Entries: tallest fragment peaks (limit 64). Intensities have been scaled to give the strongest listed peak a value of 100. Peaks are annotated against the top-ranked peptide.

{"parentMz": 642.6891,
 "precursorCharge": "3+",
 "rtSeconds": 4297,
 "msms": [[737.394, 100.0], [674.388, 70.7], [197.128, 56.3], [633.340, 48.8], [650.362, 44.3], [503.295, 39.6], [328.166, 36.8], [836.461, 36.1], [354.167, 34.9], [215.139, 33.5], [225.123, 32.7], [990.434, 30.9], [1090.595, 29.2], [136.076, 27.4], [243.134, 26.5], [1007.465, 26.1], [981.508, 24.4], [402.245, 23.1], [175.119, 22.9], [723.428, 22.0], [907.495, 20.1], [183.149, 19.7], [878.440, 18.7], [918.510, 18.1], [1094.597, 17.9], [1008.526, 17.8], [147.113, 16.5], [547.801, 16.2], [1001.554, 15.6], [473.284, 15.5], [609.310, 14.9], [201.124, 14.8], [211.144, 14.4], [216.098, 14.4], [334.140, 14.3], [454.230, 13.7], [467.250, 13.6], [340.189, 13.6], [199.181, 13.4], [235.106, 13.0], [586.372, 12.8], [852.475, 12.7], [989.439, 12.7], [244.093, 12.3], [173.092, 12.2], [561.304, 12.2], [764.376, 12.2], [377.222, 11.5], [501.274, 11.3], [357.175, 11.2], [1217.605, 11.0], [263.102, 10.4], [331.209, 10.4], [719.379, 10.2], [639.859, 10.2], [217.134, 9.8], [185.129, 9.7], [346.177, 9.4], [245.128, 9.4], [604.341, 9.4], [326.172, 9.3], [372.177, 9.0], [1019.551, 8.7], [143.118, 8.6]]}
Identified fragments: 175.12 y1 +R, 331.21 y3 +VG, 402.25 y4 +A, 503.30 y5 +T, 650.36 y6 +F, 737.39 y7 +S, 836.46 y8 +V, 907.50 y9 +A, 561.30 b5, 674.39 b6 +L, 918.51 b8 +PF, 1019.55 b9 +T, 1090.60 b10 +A, 633.34 y6-NH3, 719.38 y7-H2O, 377.22 b7-H2O++, 1001.55 b9-H2O, 501.27 b9-H2O++, 328.17 internal-PFT-H2O, 346.18 internal-PFT
Possible identities:
1) KFVDALPFTAVSFTAVGR (confidence 0.99)
Mods: none
Elemental formula: C91H140N22O24
Theoretical neutral mass: 1925.0411 Da
Bond coverage: 11 of 17
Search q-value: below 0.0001
Neutral mass: 1925.045 Da

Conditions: The sample was prepared from Maribacter sp. MAR_2009_72. Sample details: strain: MAR_2009_72 (DSM 29384); material: cells; medium: HaHa_100V with 0.3 g/L casamino acids; treatment: galactose; dose: 2 g/L; time: harvest at OD600 0.25. The digestion used trypsin. MS instrument: Q Exactive HF | fragmentation: HCD.